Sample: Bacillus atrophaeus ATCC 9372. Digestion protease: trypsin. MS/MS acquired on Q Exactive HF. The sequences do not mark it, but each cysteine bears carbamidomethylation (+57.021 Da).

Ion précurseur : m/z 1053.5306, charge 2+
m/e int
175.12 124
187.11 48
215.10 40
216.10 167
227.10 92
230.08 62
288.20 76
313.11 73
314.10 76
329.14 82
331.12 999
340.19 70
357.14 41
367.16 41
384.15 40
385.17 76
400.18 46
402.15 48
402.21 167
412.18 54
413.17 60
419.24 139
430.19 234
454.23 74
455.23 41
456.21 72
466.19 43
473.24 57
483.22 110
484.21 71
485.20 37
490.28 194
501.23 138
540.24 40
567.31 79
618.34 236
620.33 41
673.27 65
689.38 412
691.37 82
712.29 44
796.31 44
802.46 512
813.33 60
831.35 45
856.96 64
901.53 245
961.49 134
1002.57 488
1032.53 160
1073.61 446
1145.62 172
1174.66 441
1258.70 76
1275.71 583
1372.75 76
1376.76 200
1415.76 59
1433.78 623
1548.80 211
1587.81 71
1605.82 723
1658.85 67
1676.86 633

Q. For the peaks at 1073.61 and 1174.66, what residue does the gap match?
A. The spacing comes out at 101.05. That corresponds to threonine (T), residue mass 101.05.

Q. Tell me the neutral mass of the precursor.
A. 2105.047 Da = 2 × (m/z − 1.00728).

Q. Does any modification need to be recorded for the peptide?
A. No, none to report.

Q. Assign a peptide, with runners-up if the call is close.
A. TNDVAGDGTTTATVLAQAMIR - 99%

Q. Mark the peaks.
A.
175.12,y1
187.11,int. DV-28
215.10,int. DV
216.10,b2
230.08,int. ND
288.20,y2
313.11,b3-18
314.10,b3-17
329.14,int. NDV
331.12,b3
400.18,int. NDVA
412.18,b4-18
413.17,b4-17
419.24,y3
430.19,b4
473.24,a5
483.22,b5-18
484.21,b5-17
490.28,y4
501.23,b5
540.24,b6-18
618.34,y5
689.38,y6
712.29,b8-18
802.46,y7
831.35,b9
901.53,y8
1002.57,y9
1073.61,y10
1174.66,y11
1275.71,y12
1376.76,y13
1415.76,y14-18
1433.78,y14
1548.80,y15
1587.81,y16-18
1605.82,y16
1658.85,y17-18
1676.86,y17

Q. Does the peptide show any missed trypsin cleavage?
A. Zero.

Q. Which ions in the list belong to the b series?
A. b2, b3, b4, b5 and b9.

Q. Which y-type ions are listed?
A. y1, y2, y3, y4, y5, y6, y7, y8, y9, y10, y11, y12, y13, y14, y15, y16 and y17.

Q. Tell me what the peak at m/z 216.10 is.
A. At m/z 216.10: b2, corresponding to the first 2 residues (TN), charge 1+.